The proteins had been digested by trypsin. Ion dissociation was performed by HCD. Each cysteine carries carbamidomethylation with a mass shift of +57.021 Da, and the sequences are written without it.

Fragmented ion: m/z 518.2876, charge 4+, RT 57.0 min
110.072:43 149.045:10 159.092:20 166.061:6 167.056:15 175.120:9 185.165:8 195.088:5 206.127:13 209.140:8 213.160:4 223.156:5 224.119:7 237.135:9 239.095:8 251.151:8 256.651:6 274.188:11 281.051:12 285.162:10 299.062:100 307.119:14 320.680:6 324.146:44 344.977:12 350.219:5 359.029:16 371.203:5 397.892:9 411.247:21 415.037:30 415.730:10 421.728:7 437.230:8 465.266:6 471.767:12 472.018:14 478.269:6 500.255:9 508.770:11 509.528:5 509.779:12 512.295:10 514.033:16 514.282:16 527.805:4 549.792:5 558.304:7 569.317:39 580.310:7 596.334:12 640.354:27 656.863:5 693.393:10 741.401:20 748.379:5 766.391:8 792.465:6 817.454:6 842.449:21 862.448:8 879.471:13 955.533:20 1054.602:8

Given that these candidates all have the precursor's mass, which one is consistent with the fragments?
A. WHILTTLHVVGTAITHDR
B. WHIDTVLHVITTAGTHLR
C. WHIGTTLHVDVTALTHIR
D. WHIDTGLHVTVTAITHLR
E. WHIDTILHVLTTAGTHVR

Answer: E
b and y ions matched: 4 for A, 4 for B, 4 for C, 4 for D and 27 for E.

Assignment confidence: 99%
Explained peaks: y1 (175.120) | y2 (274.188) | y3 (411.247) | y3^2 (206.127) | y4 (512.295) | y4^2 (256.651) | y5 (569.317) | y5^2 (285.162) | y6 (640.354) | y6^2 (320.680) | y7 (741.401) | y7^2 (371.203) | y8 (842.449) | y8^2 (421.728) | y9 (955.533) | y9^2 (478.269) | y10 (1054.602) | y10^2 (527.805) | y11^2 (596.334) | y11^3 (397.892) | y15^2 (817.454) | y17^4 (471.767) | b2 (324.146) | b3 (437.230) | b6 (766.391) | b7 (879.471) | b8^2 (508.770) | b9^2 (558.304) | b6-18 (748.379) | prec-17^4 (514.033) | internal VL-28 (185.165) | internal HV-28 (209.140) | internal VL (213.160) | internal HI-28 (223.156) | internal HV (237.135) | internal HI (251.151) | internal LHV (350.219) | imm(H) (110.072) | imm(W) (159.092) | y17^4 isotope (472.018) | prec-17^4 isotope (514.282)